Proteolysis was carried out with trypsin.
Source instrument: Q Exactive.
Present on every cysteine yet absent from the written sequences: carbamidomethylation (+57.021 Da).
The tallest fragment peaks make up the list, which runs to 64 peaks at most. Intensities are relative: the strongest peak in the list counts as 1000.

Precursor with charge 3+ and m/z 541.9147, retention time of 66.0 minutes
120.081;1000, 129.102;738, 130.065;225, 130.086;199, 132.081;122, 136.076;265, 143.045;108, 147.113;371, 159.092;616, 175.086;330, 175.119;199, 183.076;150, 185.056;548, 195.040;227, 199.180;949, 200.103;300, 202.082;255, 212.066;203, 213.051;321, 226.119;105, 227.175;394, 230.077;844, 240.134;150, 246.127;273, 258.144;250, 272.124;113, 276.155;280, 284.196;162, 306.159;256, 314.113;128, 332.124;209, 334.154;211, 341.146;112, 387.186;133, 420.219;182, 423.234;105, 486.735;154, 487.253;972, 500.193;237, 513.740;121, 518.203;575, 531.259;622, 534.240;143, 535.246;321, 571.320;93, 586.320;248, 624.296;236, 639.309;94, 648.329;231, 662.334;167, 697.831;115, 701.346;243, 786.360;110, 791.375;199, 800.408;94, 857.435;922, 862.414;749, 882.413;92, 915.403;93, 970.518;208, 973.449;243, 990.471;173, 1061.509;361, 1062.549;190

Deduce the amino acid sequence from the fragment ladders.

The precursor, m/z 541.9147 with charge state 3+, has neutral mass 1622.722 Da.

y ladder (C-terminus first), start = water + proton (19.018):
y1 147.113: +128.095 = K
y2 276.155: +129.042 = E
y4 534.240: +258.085 = maybe E + E
y5 662.334: +128.094 = K
y6 791.375: +129.041 = E
y7 862.414: +71.039 = A
y8 990.471: +128.057 = Q
y9 1061.509: +71.038 = A
MH+ - last y ion: 562.22 = a gap (residues unknown)

That gives {562.22}AQAEK{258.085}EK; these steps do not settle the rest.

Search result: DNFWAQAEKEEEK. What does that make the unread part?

Gap 562.22 -> DNFW (562.218)
Gap 258.085 -> EE (258.085)
The peptide's calculated mass is 1622.721 Da.

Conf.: near certain
Labelled peaks:
y(1)	147.113
y(2)	276.155
y(4)	534.240
y(5)	662.334
y(6)	791.375
y(7)	862.414
y(8)	990.471
y(9)	1061.509
y(9)++	531.259
y(10)++	624.296
y(11)++	697.831
b(2)	230.077
y(1)-H2O	129.102
y(1)-NH3	130.086
y(2)-H2O	258.144
y(3)-H2O	387.186
y(8)-NH3	973.449
y(8)-H2O++	486.735
b(2)-H2O	212.066
b(2)-NH3	213.051
a(2)	202.082
int(AQ)	200.103
int(FW-CO)	306.159
int(FW)	334.154
immonium F	120.081
immonium W	159.092
Probably mixed in: ILGVDVPQDK (2+), giving b(2) 227.175, b(3) 284.196, y(4) 487.253, y(5) 586.320, y(6) 701.346, y(8) 857.435, y(9) 970.518